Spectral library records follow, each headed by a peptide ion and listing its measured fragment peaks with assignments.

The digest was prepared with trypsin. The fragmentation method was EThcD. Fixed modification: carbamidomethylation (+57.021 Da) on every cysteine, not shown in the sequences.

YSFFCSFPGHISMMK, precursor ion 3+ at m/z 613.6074
mz:148.506 ab:11
mz:178.313 ab:12
mz:178.320 ab:93
mz:251.102 ab:16 b2
mz:263.142 ab:15 z2+H
mz:319.155 ab:11
mz:332.163 ab:20 ISM internal
mz:343.208 ab:12
mz:419.195 ab:29
mz:444.256 ab:14
mz:499.274 ab:9
mz:515.293 ab:14
mz:530.575 ab:9
mz:562.265 ab:28 c4
mz:593.291 ab:13 z5
mz:605.790 ab:10
mz:607.650 ab:18
mz:607.936 ab:8 precursor-NH3+++
mz:633.320 ab:9
mz:647.790 ab:12 y11++
mz:656.330 ab:28
mz:662.332 ab:15
mz:697.851 ab:11
mz:698.353 ab:14
mz:713.314 ab:15 z12++
mz:713.816 ab:17 z12++ isotope
mz:721.324 ab:21 y12++
mz:722.295 ab:43 c5
mz:730.349 ab:42 z6
mz:741.847 ab:14
mz:746.368 ab:13 y6
mz:748.374 ab:15
mz:774.888 ab:8
mz:786.848 ab:86 z13++
mz:787.350 ab:100 z13++ isotope
mz:794.858 ab:33 y13++
mz:795.360 ab:36 y13++ isotope
mz:809.328 ab:80 c6
mz:813.445 ab:11
mz:830.365 ab:42 z14++
mz:833.359 ab:16
mz:855.366 ab:57 c14++
mz:855.867 ab:75 c14++ isotope
mz:861.974 ab:8
mz:882.882 ab:33
mz:883.384 ab:40
mz:957.473 ab:10
mz:1031.491 ab:79 z9
mz:1066.455 ab:9
mz:1110.469 ab:77 c9
mz:1118.523 ab:36 z10
mz:1188.552 ab:40
mz:1206.632 ab:10
mz:1227.698 ab:40
mz:1247.526 ab:27 c10
mz:1340.681 ab:15
mz:1360.611 ab:52 c11
mz:1425.622 ab:11 z12
mz:1426.626 ab:21 z12+H
mz:1447.643 ab:59 c12
mz:1512.769 ab:10
mz:1573.696 ab:22 z13+H
mz:1577.677 ab:17 c13-H
mz:1578.682 ab:30 c13
ID confidence: very high, 99%

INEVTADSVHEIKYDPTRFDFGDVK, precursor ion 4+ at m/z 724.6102
mz:178.317 ab:36
mz:181.097 ab:7
mz:181.222 ab:7
mz:490.225 ab:10
mz:530.297 ab:36
mz:615.348 ab:100
mz:620.316 ab:8
mz:626.386 ab:8
mz:693.360 ab:29
mz:715.395 ab:17
mz:715.894 ab:22
mz:716.887 ab:7
mz:719.028 ab:21
mz:719.363 ab:36
mz:752.750 ab:7
mz:755.440 ab:36
mz:774.353 ab:12
mz:786.385 ab:7 z13++
mz:808.917 ab:14 c14++
mz:811.374 ab:11 z7
mz:842.435 ab:12
mz:842.933 ab:14 z14++
mz:870.613 ab:16
mz:870.815 ab:26
mz:871.014 ab:9
mz:884.762 ab:9 z23+++
mz:902.485 ab:12
mz:907.447 ab:13 z15++
mz:907.948 ab:17 z15++ isotope
mz:915.458 ab:7 y15++
mz:918.503 ab:51
mz:922.780 ab:8 c24+++
mz:923.112 ab:18 c24+++ isotope
mz:946.138 ab:33
mz:975.975 ab:9 z16++
mz:976.478 ab:15 z16++ isotope
mz:1015.569 ab:39
mz:1043.530 ab:11 c18++
mz:1065.035 ab:9
mz:1069.024 ab:8 z18++
mz:1069.526 ab:15 z9+H
mz:1077.014 ab:7
mz:1077.262 ab:8
mz:1079.038 ab:10
mz:1083.542 ab:14 c10
mz:1084.016 ab:8
mz:1087.040 ab:15
mz:1087.545 ab:28
mz:1088.266 ab:27
mz:1088.524 ab:24
mz:1116.614 ab:16
mz:1117.064 ab:21 c19++
mz:1174.579 ab:12 c20++
mz:1247.676 ab:11
mz:1262.115 ab:9 z22++
mz:1276.622 ab:15 c22++
mz:1284.706 ab:40
mz:1318.713 ab:42
mz:1326.644 ab:9 z23++
mz:1384.169 ab:10
mz:1389.763 ab:25
mz:1419.202 ab:7
mz:1451.747 ab:7
mz:1700.887 ab:8
ID confidence: very high, 99%